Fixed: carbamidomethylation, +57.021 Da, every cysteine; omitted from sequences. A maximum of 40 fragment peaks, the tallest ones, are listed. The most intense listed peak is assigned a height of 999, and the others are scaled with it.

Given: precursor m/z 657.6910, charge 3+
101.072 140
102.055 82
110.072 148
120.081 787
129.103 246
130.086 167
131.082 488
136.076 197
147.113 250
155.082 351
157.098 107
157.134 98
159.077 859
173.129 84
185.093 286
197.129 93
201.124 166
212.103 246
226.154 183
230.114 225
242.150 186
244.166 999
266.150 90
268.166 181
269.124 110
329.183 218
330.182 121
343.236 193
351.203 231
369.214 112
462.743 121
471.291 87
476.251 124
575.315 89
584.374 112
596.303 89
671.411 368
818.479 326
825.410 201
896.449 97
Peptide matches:
1) SAAPGLTTSGPNVFSLQVPK (90%)
Mods: none
Chemical formula: C88H143N23O28
Calculated monoisotopic mass: 1970.0473 Da
Precursor mass error: +2.0 ppm
Explained intensity: 81%
Bonds covered: 9 of 19
Protein: Pyruvate dehydrogenase X component (NCU00050, Q7RWS2)
Taxon: Neurospora crassa
Observed mass: 1970.051 Da
Residues whose order the peaks leave open: S1-A2, P4-V13
Peak assignments: immonium Q at 101.07, immonium F at 120.08, y1-H2O at 129.10, y1-NH3 at 130.09, a2 at 131.08, y1 at 147.11, internal PG at 155.08, b2 at 159.08, internal SL-CO at 173.13, internal VP at 197.13, internal SL at 201.12, b3-H2O at 212.10, y2-H2O at 226.15, b3 at 230.11, internal LQ at 242.15, y2 at 244.17, internal PGL at 268.17, internal GPN at 269.12, internal SLQ at 329.18, y3 at 343.24, internal PGLT at 369.21, y4 at 471.29, internal FSLQ at 476.25, y5 at 584.37, y6 at 671.41, y7 at 818.48, b10-H2O at 825.41

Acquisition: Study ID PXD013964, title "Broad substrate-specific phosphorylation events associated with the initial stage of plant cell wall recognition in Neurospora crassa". In terms of species, the sample is from Neurospora crassa. Recorded for this sample: strain: FGSC 2489; genotype: wild type; medium: Vogel's salts, pre-grown on 2% sucrose; treatment: cellobiose; dose: 0.5%; time: 2 minute. The proteins underwent trypsin digestion. What were the spectra measured on? Q Exactive.